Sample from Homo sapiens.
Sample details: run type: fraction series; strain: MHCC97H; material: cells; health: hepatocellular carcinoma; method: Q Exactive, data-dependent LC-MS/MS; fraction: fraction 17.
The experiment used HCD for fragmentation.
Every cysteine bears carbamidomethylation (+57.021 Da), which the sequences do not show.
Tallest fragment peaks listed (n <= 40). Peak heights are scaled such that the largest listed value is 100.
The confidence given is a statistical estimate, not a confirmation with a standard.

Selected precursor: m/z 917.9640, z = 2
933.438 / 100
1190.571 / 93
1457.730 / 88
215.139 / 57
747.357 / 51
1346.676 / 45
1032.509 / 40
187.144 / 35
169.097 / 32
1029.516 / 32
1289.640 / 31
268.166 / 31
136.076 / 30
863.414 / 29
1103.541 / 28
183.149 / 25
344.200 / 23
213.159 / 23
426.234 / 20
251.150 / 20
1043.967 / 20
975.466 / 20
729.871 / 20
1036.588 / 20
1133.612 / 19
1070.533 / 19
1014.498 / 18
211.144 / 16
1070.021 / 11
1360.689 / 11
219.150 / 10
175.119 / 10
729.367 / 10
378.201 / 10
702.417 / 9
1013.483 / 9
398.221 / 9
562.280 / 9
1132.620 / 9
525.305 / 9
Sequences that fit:
1. TLYPAVSAVWGQCQVR (0.99)
Formula: C82H127N23O23S
Protein: SPRY domain-containing SOCS box protein 2 (SPSB2, Q99619)
Organism: Homo sapiens
Neutral mass: 1833.913 Da
Order not shown by the fragments: T1-L2, G11-Q12, C13-V15
Peak labels: imm. Y = 136.076, PA internal = 169.097, y1 = 175.119, a2 = 187.144, b2 = 215.139, PAV internal = 268.166, b3 = 378.201, PAVSA internal = 426.234, PAVSAV internal = 525.305, y4 = 562.280, y13++ = 729.367, y6 = 747.357, y7 = 933.438, y8 = 1032.509, y9 = 1103.541, y10 = 1190.571, y11 = 1289.640, y12 = 1360.689, y13 = 1457.730